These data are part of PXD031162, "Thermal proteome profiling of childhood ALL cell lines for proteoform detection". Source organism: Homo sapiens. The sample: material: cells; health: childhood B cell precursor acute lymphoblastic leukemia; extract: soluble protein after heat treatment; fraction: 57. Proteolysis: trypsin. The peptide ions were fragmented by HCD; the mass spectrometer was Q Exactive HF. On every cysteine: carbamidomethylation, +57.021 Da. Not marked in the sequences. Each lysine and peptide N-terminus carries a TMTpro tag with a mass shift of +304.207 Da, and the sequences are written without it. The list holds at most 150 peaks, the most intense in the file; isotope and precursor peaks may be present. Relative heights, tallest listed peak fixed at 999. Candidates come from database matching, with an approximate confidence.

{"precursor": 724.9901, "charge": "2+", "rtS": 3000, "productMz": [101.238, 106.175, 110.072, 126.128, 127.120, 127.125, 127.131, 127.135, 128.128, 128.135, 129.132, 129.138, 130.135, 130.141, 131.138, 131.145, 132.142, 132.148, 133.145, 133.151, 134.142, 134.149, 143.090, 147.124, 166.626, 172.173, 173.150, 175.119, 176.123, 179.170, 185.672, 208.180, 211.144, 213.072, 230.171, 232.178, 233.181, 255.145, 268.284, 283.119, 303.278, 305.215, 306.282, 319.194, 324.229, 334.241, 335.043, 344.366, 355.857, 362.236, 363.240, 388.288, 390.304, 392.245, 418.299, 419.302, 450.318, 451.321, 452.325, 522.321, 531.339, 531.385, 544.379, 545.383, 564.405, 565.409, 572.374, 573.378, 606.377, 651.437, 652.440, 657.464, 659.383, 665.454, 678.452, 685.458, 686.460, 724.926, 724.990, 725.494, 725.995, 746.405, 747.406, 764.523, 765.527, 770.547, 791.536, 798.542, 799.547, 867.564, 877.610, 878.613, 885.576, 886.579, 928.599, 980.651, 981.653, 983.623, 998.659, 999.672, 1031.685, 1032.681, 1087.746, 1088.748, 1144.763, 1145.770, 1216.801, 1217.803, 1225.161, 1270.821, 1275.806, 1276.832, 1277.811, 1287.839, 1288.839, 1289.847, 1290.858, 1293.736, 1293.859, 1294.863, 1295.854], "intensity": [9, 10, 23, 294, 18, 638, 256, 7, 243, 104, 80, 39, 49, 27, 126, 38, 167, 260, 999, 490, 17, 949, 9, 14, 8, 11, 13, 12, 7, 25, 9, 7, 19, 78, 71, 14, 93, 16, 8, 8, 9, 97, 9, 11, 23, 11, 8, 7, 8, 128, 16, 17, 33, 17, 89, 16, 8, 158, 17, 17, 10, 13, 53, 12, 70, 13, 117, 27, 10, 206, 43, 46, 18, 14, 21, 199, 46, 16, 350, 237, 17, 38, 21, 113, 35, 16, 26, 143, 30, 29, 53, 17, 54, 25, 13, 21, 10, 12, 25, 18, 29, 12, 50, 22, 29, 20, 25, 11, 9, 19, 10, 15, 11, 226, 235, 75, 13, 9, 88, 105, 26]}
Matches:
1. IPGLVTLK [0.98]
Theoretical neutral mass: 1447.9623 Da
Precursor mass error: +2.3 ppm
Intensity explained: 74%
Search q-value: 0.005
Protein match: Protein TASOR (TASOR, Q9UK61)
Protein positions: 1291-1298
Protein's organism: Homo sapiens
Measured neutral mass: 1447.966 Da
Order not fixed by the main ion series: P2-G3
Fragment ions:
| m/z | ion |
|---|---|
| 133.15 | reporter ion |
| 134.15 | reporter ion |
| 127.13 | reporter ion |
| 133.15 | reporter ion |
| 724.99 | prec²⁺ |
| 126.13 | reporter ion |
| 132.15 | reporter ion |
| 127.13 | reporter ion |
| 128.13 | reporter ion |
| 725.49 | prec²⁺ iso1 |
| 685.46 | b4 |
| 132.14 | reporter ion |
| 451.32 | y1 |
| 131.14 | reporter ion |
| 572.37 | b3 |
| 764.52 | y4 |
| 128.14 | reporter ion |
| 305.22 | whole tag |
| 418.30 | b1 |
| 129.13 | reporter ion |
| 564.41 | y2 |
| 885.58 | b6 |
| 544.38 | a3 |
| 877.61 | y5 |
| 130.14 | reporter ion |
| 657.46 | a4 |
| 686.46 | b4 iso1 |
| 129.14 | reporter ion |
| 131.15 | reporter ion |
| 765.53 | y4 iso1 |
| 390.30 | a1 |
| 867.56 | b6-H2O |
| 1031.69 | y7 |
| 130.14 | reporter ion |
| 573.38 | b3 iso1 |
| 998.66 | b7 |
| 886.58 | b6 iso1 |
| 980.65 | b7-H2O |
| 127.12 | reporter ion |
| 726.00 | prec²⁺ iso2 |
| 452.33 | y1 iso1 |
| 134.14 | reporter ion |
| 878.61 | y5 iso1 |
| 419.30 | b1 iso1 |
| 665.45 | y3 |
| 565.41 | y2 iso1 |
| 1032.68 | y7 iso1 |
| 545.38 | a3 iso1 |
| 981.65 | b7-H2O iso1 |
| 127.14 | reporter ion |